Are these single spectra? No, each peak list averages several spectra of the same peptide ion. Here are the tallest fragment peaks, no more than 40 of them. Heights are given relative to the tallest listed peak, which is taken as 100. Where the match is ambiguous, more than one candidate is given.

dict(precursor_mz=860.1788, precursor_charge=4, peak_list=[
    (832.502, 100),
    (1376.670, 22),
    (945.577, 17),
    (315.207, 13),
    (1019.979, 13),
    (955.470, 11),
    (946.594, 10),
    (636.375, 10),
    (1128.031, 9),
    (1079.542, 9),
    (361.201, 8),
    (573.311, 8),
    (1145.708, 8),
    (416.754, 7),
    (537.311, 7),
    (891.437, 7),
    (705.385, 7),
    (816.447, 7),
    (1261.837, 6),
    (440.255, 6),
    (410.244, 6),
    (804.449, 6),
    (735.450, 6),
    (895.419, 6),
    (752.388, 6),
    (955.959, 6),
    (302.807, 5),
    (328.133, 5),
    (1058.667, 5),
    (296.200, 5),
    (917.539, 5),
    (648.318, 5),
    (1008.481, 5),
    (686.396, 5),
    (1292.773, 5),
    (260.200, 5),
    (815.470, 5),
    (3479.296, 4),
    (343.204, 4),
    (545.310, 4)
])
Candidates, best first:
* (succ)-VM(ox)VTSHLGRPTEGEYNEEFSLLPVVNYLK 0.85
Mods: succinylation on the N-terminus and oxidation on M2
Molecular formula: C154H237N37O50S
Calculated mass: 3436.6861 Da
Explained intensity: 57%
Cleavages seen: 10 of 28
Protein's organism: Escherichia coli
Peak annotations:
260.200  y2
296.200  PVV internal
410.244  PVVN internal
416.754  y7++
537.311  y4
573.311  PVVNY internal
636.375  y5
648.318  b11++
686.396  PVVNYL internal
735.450  y6
815.470  y7-NH3
832.502  y7
945.577  y8
946.594  y8 iso1
1058.667  y9
1079.542  b9-H2O
1145.708  y10
1292.773  y11

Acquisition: The sample was prepared from Escherichia coli. Fragmentation by HCD.